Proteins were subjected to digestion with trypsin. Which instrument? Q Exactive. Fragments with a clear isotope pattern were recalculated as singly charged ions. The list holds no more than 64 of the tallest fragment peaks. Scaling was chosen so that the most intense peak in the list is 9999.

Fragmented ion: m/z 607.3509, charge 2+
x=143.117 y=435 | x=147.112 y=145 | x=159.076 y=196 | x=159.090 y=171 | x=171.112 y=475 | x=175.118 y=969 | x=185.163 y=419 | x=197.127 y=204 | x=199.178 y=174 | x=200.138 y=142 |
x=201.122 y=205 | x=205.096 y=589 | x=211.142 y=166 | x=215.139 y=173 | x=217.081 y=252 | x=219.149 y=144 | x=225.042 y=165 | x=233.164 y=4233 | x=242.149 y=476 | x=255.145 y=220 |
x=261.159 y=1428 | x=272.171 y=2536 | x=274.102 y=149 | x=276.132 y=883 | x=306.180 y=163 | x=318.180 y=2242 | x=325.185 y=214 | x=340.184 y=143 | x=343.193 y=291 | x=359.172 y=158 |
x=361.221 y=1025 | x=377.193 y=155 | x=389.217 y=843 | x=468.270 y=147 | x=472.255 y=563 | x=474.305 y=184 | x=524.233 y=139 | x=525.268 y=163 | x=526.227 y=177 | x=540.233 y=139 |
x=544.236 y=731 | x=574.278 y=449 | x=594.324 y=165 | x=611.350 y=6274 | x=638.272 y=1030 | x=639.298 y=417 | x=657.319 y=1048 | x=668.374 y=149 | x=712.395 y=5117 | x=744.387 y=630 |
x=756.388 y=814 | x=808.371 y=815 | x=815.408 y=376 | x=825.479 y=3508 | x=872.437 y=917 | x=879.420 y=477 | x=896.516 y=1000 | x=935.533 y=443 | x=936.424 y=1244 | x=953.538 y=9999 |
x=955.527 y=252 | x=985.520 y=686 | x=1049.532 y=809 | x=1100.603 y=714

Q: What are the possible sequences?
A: LFGALTPLEPR - secure

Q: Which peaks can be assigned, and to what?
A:
* 175.118 = y1
* 197.127 = internal LT-H2O
* 205.096 = internal FG
* 211.142 = internal PL
* 215.139 = internal LT
* 233.164 = a2
* 242.149 = internal GAL
* 255.145 = y2-NH3
* 261.159 = b2
* 272.171 = y2
* 276.132 = internal FGA
* 306.180 = y5 2+
* 318.180 = b3
* 340.184 = internal PLE
* 343.193 = internal GALT
* 361.221 = a4
* 389.217 = b4
* 468.270 = y9-H2O 2+
* 594.324 = y5-NH3
* 611.350 = y5
* 712.395 = y6
* 825.479 = y7
* 896.516 = y8
* 935.533 = y9-H2O
* 953.538 = y9
* 1100.603 = y10

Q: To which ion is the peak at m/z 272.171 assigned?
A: m/z 272.171: y2, the last 2 residues (PR), charge 1+.

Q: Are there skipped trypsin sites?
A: The peptide contains none.

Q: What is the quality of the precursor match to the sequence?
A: Theoretical m/z = 607.3506, thus error = +0.5 ppm.

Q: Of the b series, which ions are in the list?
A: b2, b3 and b4.